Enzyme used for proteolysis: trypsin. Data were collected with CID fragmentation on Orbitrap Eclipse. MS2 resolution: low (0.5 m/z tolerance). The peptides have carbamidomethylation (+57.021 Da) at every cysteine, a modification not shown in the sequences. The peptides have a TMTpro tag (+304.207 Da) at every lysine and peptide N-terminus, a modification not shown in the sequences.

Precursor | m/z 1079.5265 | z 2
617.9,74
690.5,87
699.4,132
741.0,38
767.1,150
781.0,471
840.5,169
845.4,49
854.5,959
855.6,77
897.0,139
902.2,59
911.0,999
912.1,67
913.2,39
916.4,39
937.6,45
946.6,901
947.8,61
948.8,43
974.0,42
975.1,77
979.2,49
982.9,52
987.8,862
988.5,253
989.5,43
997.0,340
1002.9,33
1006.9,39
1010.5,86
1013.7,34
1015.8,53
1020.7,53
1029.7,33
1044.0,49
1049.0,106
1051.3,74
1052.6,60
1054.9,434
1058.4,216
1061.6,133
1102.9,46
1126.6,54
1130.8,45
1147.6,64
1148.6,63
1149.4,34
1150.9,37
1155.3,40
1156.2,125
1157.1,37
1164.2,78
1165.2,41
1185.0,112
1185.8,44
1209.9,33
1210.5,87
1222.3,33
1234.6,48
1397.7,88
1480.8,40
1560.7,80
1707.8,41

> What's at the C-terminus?
The residue is phenylalanine (F).

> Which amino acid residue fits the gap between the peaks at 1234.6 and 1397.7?
Spacing 163.1 -> tyrosine (Y), residue mass 163.1.

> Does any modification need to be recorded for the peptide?
No, none.

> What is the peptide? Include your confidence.
1) LQEGYDHSYYFIATF (confidence 99%)

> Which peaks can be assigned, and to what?
mz,ion
1010.5,b(6)
1147.6,b(7)
1234.6,b(8)
1397.7,b(9)
699.4,b(9)++
1560.7,b(10)
781.0,b(10)++
1707.8,b(11)
854.5,b(11)++
911.0,b(12)++
946.6,b(13)++
997.0,b(14)++
690.5,b(9)-H2O++